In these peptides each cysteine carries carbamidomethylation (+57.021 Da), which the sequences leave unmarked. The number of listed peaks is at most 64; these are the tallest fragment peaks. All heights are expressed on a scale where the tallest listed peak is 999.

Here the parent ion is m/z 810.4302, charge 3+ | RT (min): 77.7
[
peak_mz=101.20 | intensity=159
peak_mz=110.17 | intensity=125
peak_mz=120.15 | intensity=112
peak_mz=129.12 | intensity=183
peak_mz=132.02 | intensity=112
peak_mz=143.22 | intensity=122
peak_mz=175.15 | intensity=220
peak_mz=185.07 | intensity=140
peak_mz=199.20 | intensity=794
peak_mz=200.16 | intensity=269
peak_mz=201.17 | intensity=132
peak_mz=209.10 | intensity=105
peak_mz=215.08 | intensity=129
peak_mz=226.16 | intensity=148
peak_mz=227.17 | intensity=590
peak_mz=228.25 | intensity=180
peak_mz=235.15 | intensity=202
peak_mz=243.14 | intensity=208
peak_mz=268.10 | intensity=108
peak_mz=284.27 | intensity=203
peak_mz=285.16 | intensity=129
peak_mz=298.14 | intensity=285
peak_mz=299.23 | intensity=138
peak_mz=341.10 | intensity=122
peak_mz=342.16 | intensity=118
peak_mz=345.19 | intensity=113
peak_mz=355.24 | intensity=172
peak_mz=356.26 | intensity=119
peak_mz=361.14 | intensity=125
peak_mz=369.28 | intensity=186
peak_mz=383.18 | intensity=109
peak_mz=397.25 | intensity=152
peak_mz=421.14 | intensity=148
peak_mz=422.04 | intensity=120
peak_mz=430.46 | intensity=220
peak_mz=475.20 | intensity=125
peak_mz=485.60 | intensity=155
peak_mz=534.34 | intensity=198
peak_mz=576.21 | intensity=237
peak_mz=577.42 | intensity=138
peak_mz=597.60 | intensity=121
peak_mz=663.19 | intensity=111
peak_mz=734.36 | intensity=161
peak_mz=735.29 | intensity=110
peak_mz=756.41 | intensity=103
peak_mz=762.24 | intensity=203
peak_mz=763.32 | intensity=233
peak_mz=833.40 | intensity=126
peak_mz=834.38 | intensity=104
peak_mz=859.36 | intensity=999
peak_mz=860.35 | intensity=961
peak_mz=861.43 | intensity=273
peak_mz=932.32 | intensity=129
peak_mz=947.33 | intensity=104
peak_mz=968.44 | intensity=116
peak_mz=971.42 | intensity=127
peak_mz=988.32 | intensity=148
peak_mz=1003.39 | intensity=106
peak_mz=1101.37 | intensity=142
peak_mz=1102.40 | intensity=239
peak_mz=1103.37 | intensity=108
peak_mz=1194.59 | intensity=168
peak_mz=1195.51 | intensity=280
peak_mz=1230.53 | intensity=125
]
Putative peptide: ILAVVPHGEIEAVNQPWTNWR
Conf.: high
Close rivals: nothing close
Modified residues: none
Chemical formula: C112H169N31O30
Calculated monoisotopic mass: 2428.2652 Da
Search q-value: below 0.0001
Neutral mass: 2428.269 Da
Stretches of unproven order: V5-V13, N14-Q15
Ions assigned: 175.15 -> y_1; 361.14 -> y_2; 475.20 -> y_3; 576.21 -> y_4; 762.24 -> y_5; 859.36 -> y_6; 1101.37 -> y_8; 227.17 -> b_2; 298.14 -> b_3; 397.25 -> b_4; 209.10 -> b_2-H2O; 199.20 -> a_2

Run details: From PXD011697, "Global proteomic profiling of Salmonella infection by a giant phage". The sample was taken from Salmonella phage SPN3US. Sample conditions: material: cells; medium: M9CA medium with glucose. The proteins underwent trypsin digestion. The instrument in this experiment was Orbitrap Fusion Lumos. Expect fragment mass errors of up to 0.5 m/z.